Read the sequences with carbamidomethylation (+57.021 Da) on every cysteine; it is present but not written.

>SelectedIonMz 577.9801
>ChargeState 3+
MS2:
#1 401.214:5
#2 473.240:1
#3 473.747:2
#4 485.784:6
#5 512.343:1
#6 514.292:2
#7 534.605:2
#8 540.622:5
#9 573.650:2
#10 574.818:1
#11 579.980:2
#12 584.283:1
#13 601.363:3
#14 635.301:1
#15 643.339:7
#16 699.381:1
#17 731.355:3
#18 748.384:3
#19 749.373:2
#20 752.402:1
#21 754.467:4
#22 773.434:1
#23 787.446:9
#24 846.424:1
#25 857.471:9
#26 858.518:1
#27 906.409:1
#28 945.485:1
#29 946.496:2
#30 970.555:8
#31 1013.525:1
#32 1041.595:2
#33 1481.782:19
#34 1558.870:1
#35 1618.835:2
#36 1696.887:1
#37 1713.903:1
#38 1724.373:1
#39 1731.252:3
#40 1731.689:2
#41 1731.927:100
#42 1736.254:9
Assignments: 601.363 y5, 787.446 y6 +W, 574.818 y8++ +FK(hib), 1481.782 y11 +DAF, 1618.835 y12 +H, 584.283 b5, 731.355 b6 +F, 945.485 b7 +K(hib), 473.240 b7++, 1731.927 precursor
Peptide: LHDAFFK(hib)WQTKPK
Chance of being right: 90%
Alternative assignments: -
Formula: C84H122N20O20; Theoretical neutral mass: 1730.9144 Da; Error: +2.3 ppm; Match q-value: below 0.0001; Protein's organism: Mus musculus; Order not fixed by the main ion series: D3-F5, Q9-K13

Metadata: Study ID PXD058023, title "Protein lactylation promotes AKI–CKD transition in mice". The sample analysed here came from Mus musculus. Sample details: material: kidney. Proteins were cut into peptides with trypsin. The measurements were made on timsTOF Pro. Fragment peaks have been charge-reduced to 1+ wherever their charge could be determined.